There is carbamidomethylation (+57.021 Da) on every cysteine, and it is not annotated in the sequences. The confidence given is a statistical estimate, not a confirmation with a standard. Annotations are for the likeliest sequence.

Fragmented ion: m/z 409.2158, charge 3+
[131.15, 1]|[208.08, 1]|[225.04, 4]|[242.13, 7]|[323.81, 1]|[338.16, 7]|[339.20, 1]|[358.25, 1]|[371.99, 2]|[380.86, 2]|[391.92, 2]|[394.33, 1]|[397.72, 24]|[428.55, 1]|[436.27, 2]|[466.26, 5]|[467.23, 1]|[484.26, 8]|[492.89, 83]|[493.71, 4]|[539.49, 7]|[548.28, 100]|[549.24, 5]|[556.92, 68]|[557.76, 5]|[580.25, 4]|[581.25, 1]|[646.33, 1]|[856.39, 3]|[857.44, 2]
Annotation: y2 (338.16) | y3 (466.26) | y4 (580.25) | y6 (856.39) | y7(2+) (492.89) | y8(2+) (556.92) | b2 (242.13) | b5 (646.33) | b2-NH3 (225.04) | y3+i (467.23) | y4+i (581.25) | y6+i (857.44)
Suggested sequence: IQKFENQYR
Confidence: 99%
Modifications: none | Monoisotopic mass: 1224.6251 Da | Explained intensity: 52% | Cleavages seen: 6 of 8 | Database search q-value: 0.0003 | Protein match: Interferon-induced GTP-binding protein Mx1 (MX1, P20591) | Position in protein: 433-441

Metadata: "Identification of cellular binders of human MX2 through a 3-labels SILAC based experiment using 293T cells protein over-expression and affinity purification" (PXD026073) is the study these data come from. The sample comes from Homo sapiens. SILAC-labelled 293T cells transfected with tagged constructs; streptavidin affinity purification; pooled samples on SDS-PAGE, in-gel trypsin digestion; nanoLC C18 reversed phase, Orbitrap Velos Pro, data-dependent Top20 CID. The sample: strain: 293T; material: cell lysate; extract: streptavidin affinity purification. The enzyme used for digestion was trypsin. The spectra were recorded on LTQ Orbitrap Velos. Fragment m/z values are accurate only to about 0.5.